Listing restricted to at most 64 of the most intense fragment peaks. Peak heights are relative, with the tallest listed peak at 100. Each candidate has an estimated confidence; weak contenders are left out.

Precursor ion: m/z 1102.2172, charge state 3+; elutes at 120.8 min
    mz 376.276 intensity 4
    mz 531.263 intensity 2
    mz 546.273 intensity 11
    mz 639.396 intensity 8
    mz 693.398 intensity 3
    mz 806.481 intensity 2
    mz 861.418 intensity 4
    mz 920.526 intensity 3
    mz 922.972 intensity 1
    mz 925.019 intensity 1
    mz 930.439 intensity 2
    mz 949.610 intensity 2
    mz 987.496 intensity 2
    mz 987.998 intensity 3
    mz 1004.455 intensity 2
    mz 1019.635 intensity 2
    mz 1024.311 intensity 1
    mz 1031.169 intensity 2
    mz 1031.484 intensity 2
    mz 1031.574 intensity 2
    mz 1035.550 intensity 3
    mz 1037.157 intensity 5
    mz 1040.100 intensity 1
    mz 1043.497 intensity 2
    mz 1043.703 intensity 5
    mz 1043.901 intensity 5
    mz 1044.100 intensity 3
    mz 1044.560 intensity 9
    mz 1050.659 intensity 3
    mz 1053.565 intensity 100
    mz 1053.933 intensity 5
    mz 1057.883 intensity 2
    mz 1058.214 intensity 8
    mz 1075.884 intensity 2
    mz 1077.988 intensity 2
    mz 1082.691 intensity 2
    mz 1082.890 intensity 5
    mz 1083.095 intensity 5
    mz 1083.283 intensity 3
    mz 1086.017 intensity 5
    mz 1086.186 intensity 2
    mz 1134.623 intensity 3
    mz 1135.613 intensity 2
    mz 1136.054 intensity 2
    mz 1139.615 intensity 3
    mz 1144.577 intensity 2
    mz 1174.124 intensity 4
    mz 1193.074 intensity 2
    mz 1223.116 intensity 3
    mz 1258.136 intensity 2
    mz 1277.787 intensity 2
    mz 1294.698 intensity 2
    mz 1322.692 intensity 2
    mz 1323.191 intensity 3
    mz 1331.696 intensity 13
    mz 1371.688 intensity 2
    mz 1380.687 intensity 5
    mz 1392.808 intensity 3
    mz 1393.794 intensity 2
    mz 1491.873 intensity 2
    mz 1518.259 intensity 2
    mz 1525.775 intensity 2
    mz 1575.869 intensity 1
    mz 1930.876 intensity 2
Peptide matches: {"(tmt)-K(tmt)NSNTVDSS(ph)ENVEEVVDNLTSEK(tmt)": 0.40, "(tmt)-K(tmt)NSNTVDS(ph)SENVEEVVDNLTSEK(tmt)": 0.35, "(tmt)-K(tmt)NS(ph)NTVDSSENVEEVVDNLTSEK(tmt)": 0.05, "(tmt)-K(tmt)NSNT(ph)VDSSENVEEVVDNLTSEK(tmt)": 0.05}
Protein's organism: Plasmodium falciparum | Measured neutral mass: 3303.630 Da
Peak labels, assuming the first: 376.276 y1 | 693.398 y4 | 806.481 y5 | 920.526 y6 | 922.972 b13-H3PO4²⁺ | 987.496 b14-H3PO4²⁺ | 987.998 b14-H3PO4²⁺+i | 1035.550 y7 | 1086.017 b15²⁺ | 1134.623 y8 | 1193.074 b17²⁺

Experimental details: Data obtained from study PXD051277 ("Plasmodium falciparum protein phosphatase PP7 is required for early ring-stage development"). The sample was taken from Plasmodium falciparum 3D7. Sample details: strain: 3D7 DiCre PP7-HA:loxP; material: schizonts (saponin-lysed parasite pellet); medium: RPMI 1640 with Albumax II in human erythrocytes; extract: SMOAC phosphopeptide enrichment, basic reversed-phase fractionation; tmt channels: vehicle (DMSO) vs rapamycin-induced PP7 disruption, 5 each; fraction: fraction 4. The enzyme used for digestion was trypsin. Fragmentation was carried out by CID, with Orbitrap Eclipse as the instrument.